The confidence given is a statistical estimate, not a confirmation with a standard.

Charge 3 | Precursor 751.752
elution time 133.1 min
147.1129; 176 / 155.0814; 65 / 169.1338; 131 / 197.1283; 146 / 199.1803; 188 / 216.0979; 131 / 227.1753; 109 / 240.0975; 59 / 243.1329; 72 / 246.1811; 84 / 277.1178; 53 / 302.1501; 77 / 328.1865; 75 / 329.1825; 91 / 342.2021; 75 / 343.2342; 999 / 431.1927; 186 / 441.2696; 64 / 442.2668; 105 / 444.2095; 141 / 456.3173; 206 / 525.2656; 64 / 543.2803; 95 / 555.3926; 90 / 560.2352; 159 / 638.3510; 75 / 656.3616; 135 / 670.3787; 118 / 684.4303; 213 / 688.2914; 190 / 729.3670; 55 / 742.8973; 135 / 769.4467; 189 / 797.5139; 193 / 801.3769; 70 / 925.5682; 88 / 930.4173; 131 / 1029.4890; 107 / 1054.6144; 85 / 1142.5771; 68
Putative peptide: IISQLDVPGFEEQLEVIPVK - high, 99%
Modified residues: none
Theoretical neutral mass: 2252.2304 Da
Cleavages seen: 13 of 19
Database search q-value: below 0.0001
Protein match: Type II secretion system protein GspD (AZI86_11820, A0A150WLJ4)
Neutral mass: 2252.234 Da
Order not fixed by the main ion series: S3-Q4, L5-D6, P8-E11
Peak identities:
y1 +K 147.1129
y2 +V 246.1811
y3 +P 343.2342
y4 +I 456.3173
y5 +V 555.3926
y6 +E 684.4303
y7 +L 797.5139
y8 +Q 925.5682
y9 +E 1054.6144
y13^2 742.8973
b2 +II 227.1753
b4 +SQ 442.2668
b6 +LD 670.3787
b7 +V 769.4467
a2 199.1803
internal-PG 155.0814
internal-VP-CO 169.1338
internal-VP 197.1283
internal-SQ 216.0979
internal-LE 243.1329
internal-FE 277.1178
internal-PGF 302.1501
internal-LDV 328.1865
internal-ISQ 329.1825
internal-LEV 342.2021
internal-PGFE 431.1927
internal-SQLD 444.2095
internal-PGFEE 560.2352
internal-PGFEEQ 688.2914

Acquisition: Experimental condition: organism: Bdellovibrio bacteriovorus; material: cells; extract: whole cell extract; method: Q Exactive, HCD, 120 min gradient. Peptides were generated by digestion with trypsin. Fragmentation used: HCD.